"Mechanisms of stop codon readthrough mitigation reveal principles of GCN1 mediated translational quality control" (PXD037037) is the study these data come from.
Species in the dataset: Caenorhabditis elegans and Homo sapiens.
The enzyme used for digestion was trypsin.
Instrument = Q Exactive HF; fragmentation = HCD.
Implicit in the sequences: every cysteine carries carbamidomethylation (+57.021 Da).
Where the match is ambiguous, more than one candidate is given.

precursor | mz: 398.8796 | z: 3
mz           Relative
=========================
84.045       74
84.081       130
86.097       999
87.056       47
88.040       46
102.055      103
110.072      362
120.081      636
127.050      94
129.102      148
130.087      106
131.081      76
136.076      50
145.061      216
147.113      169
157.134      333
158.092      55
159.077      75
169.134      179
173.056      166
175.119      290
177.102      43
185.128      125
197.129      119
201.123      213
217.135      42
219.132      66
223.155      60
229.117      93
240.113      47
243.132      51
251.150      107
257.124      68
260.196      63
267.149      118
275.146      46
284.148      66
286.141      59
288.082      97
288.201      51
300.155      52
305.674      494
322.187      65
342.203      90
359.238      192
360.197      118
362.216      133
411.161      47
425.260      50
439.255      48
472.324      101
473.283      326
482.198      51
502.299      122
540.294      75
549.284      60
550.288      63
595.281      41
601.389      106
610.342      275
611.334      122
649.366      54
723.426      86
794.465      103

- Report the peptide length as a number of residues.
  Residue count: 11.

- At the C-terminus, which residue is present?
  R, that is, arginine.

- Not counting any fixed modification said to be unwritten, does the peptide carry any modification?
  Yes, list deamidation on N1.

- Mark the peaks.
  175.12 is y1+, 360.20 is y3+, 473.28 is y4+, 610.34 is y5+, 305.67 is y5++, 723.43 is y6+, 362.22 is y6++, 794.47 is y7+, 173.06 is b2+, 288.08 is b3+, 158.09 is y1-NH3+, 88.04 is a1+, 145.06 is a2+, 157.13 is IA-CO internal, 185.13 is IA internal, 201.12 is DI-CO internal, 223.16 is LH-CO internal, 229.12 is DI internal, 251.15 is LH internal, 286.14 is GDI internal, 300.16 is DIA internal, 322.19 is ALH internal, 86.10 is immonium L/I, 87.06 is immonium N, 110.07 is immonium H

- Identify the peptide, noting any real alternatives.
  N[Deamidated]GDIALHLNAR (near certain)

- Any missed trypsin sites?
  Count: 0.

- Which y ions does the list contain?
  y1, y3, y4, y5, y6 and y7.

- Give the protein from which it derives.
  32 kDa GBP (lec-2, Q20684, Caenorhabditis elegans), residues 1153 to 1163.

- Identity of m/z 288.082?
  Ion b3+ is the peak at m/z 288.082: the first 3 residues (NGD), charge 1+.